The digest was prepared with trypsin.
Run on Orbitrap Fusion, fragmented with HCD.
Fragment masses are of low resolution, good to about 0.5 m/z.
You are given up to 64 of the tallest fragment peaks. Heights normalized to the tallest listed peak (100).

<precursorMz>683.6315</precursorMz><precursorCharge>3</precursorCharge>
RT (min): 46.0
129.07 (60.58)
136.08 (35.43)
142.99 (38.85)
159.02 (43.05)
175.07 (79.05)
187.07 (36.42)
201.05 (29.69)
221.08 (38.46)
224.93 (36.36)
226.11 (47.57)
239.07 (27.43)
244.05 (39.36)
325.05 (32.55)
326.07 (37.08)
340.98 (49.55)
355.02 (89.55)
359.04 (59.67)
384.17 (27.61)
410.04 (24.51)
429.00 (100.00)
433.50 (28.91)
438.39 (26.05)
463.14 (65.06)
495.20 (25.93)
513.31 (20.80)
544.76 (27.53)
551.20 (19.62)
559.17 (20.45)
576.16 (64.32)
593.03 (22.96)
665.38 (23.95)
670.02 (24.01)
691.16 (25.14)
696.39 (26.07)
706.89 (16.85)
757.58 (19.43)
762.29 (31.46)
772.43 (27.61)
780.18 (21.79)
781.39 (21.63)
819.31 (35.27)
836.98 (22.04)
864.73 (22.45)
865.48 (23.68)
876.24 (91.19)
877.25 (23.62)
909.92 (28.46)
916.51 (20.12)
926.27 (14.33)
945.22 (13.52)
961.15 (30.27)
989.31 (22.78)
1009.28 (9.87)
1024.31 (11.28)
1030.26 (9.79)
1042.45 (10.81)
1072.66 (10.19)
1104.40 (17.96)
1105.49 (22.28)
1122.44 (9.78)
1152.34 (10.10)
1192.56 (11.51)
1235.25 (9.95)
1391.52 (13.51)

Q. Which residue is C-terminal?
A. Arginine, R.

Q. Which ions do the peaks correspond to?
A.
142.99,b2
175.07,y1
226.11,b3-H2O
244.05,b3
326.07,y2
410.04,y7²⁺
463.14,y3
495.20,y9²⁺
559.17,b6
576.16,y4
691.16,y5
696.39,y13²⁺
762.29,y6
819.31,y7
876.24,y8
877.25,y8 iso1
989.31,y19²⁺ or y9
1104.40,y10
1391.52,y13

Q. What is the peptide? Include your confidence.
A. AATGEEVSAEDLGGADLHC[Trioxidation]R (90%)

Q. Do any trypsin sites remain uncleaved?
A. No.

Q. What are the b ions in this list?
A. b2, b3 and b6.

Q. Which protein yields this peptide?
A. Methylcrotonoyl-CoA carboxylase beta chain, mitochondrial (mccc2.S, A2VD97), residues 248 to 267 (shared; other genes: 3).